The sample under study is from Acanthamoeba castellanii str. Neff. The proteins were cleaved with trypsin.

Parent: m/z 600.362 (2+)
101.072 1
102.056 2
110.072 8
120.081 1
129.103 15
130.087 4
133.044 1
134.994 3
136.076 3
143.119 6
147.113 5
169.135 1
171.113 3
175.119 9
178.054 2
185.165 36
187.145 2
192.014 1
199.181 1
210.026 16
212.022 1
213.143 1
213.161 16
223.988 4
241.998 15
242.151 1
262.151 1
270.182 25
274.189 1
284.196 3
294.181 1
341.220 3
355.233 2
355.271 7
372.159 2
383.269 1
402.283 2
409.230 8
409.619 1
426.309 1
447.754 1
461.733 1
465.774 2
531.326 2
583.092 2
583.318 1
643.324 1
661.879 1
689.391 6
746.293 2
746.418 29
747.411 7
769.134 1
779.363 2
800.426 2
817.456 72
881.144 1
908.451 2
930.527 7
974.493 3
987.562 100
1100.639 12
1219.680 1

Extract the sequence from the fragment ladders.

Precursor m/z 600.362, charge 2+, neutral mass 1198.709 Da.

The y ladder begins at 19.018 (water plus a proton) and is read from the C-terminus:
y1 175.119: +156.101 = R
y2 274.189: +99.070 = V
y3 402.283: +128.094 = K
y4 531.326: +129.043 = E
y6 689.391: +158.065 = perhaps A + S, or G + T (order unknown)
y7 746.418: +57.027 = G
y8 817.456: +71.038 = A
y10 987.562: +170.106 = perhaps A + V, or G + L/I (order unknown)
y11 1100.639: +113.077 = L/I
End of the y ladder to MH+: 99.08 = V

With a proton (1.007) as the starting point, the b ladder from the N-terminus reads:
b2 213.161: +212.154 = perhaps L/I + V (order unknown)
b3 270.182: +57.021 = G
b4 383.269: +113.087 = L/I

What the steps support is VLGLAG[158.065]EKVR; they leave the rest open. L = Leu or Ile.

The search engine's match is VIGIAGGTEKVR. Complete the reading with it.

The gap of 158.065 is GT, calculated 158.069.
The peptide's calculated mass is 1198.703 Da.

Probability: 99%
Matched peaks: 987.562 is y10; 817.456 is y8; 185.165 is a2; 746.418 is y7; 270.182 is b3; 213.161 is b2; 1100.639 is y11; 175.119 is y1; 409.230 is y8 2+; 355.271 is a4; 689.391 is y6; 143.119 is int IG-CO; 171.113 is int IG; 284.196 is int IGI; 465.774 is y9 2+; 531.326 is y4; 402.283 is y3; 102.056 is imm. E; 800.426 is y8-NH3; 355.233 is int IGIA; 242.151 is int GIA; 383.269 is b4; 274.189 is y2